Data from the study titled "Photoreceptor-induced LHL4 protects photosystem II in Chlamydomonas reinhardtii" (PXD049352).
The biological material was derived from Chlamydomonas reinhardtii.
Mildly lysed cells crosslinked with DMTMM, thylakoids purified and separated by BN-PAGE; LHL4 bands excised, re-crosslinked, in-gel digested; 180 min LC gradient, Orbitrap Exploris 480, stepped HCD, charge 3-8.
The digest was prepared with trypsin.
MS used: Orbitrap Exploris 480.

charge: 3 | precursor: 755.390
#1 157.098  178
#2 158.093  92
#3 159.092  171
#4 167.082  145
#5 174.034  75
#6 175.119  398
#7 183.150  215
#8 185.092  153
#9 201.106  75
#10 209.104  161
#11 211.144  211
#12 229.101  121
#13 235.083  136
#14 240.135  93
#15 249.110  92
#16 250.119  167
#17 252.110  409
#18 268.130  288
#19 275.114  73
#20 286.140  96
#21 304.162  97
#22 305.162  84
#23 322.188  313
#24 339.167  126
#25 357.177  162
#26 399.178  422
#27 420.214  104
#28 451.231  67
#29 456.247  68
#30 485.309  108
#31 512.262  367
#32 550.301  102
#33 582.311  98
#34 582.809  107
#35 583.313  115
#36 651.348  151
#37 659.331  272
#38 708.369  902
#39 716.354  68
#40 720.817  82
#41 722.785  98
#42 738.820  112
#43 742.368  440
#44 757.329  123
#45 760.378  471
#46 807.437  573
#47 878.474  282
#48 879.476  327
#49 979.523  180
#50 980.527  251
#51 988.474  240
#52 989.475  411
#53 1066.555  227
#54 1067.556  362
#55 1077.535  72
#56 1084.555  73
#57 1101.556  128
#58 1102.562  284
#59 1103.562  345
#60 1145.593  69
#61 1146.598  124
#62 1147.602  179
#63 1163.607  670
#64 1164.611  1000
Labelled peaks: 175.12 [y1], 322.19 [y2], 451.23 [y3], 550.30 [y4], 651.35 [y5], 708.37 [y6], 807.44 [y7], 878.47 [y8], 979.52 [y9], 1066.56 [y10], 1163.61 [y11], 582.31 [y11 2+], 252.11 [b2], 399.18 [b3], 512.26 [b4], 659.33 [b5], 760.38 [b6], 988.47 [b8], 1101.56 [b9], 158.09 [y1-NH3], 305.16 [y2-NH3], 1145.59 [y11-H2O], 235.08 [b2-NH3], 742.37 [b6-H2O], 420.21 [b7-H2O 2+], 157.10 [VG internal], 167.08 [PS-H2O internal], 183.15 [LP-CO internal], 185.09 [PS internal], 201.11 [PM-CO internal], 211.14 [LP internal], 229.10 [PM internal], 268.13 [PST-H2O internal], 286.14 [PST internal], 357.18 [PSTA internal], 456.25 [PSTAV internal], 582.81 [y11 2+ iso1], 583.31 [y11 2+ iso2]
Assignment: NHFLFTPMLPSTAVGTVEFR
Match probability: 99%
PTMs: none
Elemental formula: C105H158N26O28S
Monoisotopic mass: 2263.1460 Da
Backbone bonds with an ion: 17 of 19
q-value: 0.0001
From protein: NADH:ubiquinone reductase (non-electrogenic) (CHLRE_05g232200v5, A0A2K3DS00)
Organism: Chlamydomonas reinhardtii
Order not shown by the fragments: N1-H2, P7-M8